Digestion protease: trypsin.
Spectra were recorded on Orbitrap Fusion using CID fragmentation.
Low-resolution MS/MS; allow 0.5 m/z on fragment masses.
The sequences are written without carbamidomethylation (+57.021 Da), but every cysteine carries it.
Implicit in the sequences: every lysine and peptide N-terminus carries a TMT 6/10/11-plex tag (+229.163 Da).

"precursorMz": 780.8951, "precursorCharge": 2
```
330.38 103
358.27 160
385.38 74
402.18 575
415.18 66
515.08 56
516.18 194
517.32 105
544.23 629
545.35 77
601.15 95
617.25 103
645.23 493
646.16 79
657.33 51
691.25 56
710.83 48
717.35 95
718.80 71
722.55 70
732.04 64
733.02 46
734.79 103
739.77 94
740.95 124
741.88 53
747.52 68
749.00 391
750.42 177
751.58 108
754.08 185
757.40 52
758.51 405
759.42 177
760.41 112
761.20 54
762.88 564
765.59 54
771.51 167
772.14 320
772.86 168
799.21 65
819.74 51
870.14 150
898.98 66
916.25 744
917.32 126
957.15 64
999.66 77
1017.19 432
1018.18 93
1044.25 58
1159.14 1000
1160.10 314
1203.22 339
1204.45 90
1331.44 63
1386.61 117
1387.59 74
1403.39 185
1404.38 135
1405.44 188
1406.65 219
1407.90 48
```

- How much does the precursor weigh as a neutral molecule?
  The m/z less the proton mass (1.00728), all multiplied by 2, is 1559.776 Da.

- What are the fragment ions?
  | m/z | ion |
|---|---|
| 358.27 | b(1) |
| 402.18 | y(3) |
| 415.18 | b(2) |
| 516.18 | a(3) |
| 544.23 | b(3) |
| 545.35 | b(3) iso1 |
| 617.25 | a(4) |
| 645.23 | b(4) |
| 646.16 | b(4) iso1 |
| 691.25 | y(6) |
| 772.14 | precursor-H2O(2+) |
| 799.21 | b(6) |
| 870.14 | b(7) |
| 916.25 | y(9) |
| 917.32 | y(9) iso1 |
| 957.15 | b(8) |
| 1017.19 | y(10) |
| 1018.18 | y(10) iso1 |
| 1044.25 | b(9) |
| 1159.14 | b(10) |
| 1160.10 | b(10) iso1 |
| 1203.22 | y(12) |
| 1386.61 | b(12) |
| 1387.59 | b(12) iso1 |

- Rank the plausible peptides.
    QGETPGASSDLNR (prob. 0.99)